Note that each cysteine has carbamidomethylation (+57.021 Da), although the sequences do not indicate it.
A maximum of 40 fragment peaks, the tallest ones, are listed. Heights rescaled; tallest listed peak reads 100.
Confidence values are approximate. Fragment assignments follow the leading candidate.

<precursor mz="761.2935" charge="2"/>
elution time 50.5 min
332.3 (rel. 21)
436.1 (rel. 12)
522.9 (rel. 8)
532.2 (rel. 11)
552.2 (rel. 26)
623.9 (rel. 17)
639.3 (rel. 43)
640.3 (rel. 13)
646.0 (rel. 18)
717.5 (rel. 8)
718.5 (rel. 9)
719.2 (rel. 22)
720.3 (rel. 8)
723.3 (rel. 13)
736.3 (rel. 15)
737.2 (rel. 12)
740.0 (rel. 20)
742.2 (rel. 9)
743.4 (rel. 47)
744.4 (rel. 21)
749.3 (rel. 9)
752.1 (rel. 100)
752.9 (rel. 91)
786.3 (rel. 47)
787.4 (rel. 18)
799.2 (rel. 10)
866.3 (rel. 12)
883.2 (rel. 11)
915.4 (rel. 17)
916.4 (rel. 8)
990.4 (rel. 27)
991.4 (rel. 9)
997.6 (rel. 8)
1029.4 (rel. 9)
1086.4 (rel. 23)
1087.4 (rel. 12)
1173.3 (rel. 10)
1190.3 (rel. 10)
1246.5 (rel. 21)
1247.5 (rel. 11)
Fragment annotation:
| m/z | ion |
|---|---|
| 332.3 | y3 |
| 552.2 | y5 |
| 639.3 | y6 |
| 786.3 | y7 |
| 915.4 | y8 |
| 1029.4 | y9 |
| 1086.4 | y10 |
| 1246.5 | y11 |
| 623.9 | y11(2+) |
| 436.1 | b3 |
| 736.3 | b6 |
| 883.2 | b7 |
| 1190.3 | b10 |
| 719.2 | b6-17 |
| 866.3 | b7-17 |
| 1173.3 | b10-17 |
| 752.1 | prec-18(2+) |
| 640.3 | y6 isotope |
| 720.3 | b6-17 isotope |
| 787.4 | y7 isotope |
| 916.4 | y8 isotope |
| 1087.4 | y10 isotope |
Candidate: CDCGNEFSGYGQK (almost certain)
Modified residues: only the fixed ones | Theoretical neutral mass: 1520.5660 Da | Error: +4.2 ppm | Cleavages seen: 8 of 12 | Order not fixed by the main ion series: C1-D2, G9-Y10, G11-K13

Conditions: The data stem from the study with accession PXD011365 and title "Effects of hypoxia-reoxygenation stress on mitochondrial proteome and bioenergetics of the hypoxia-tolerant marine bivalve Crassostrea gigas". The sample material stems from Magallana gigas. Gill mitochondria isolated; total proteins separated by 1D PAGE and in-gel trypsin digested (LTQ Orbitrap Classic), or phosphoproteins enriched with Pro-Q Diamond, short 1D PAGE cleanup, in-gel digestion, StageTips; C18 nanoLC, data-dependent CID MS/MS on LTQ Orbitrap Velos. The sample: material: gill mitochondria; extract: phosphoprotein-enriched mitochondrial proteins. Protease: trypsin. Fragmentation | CID. Fragment m/z values are accurate only to about 0.5.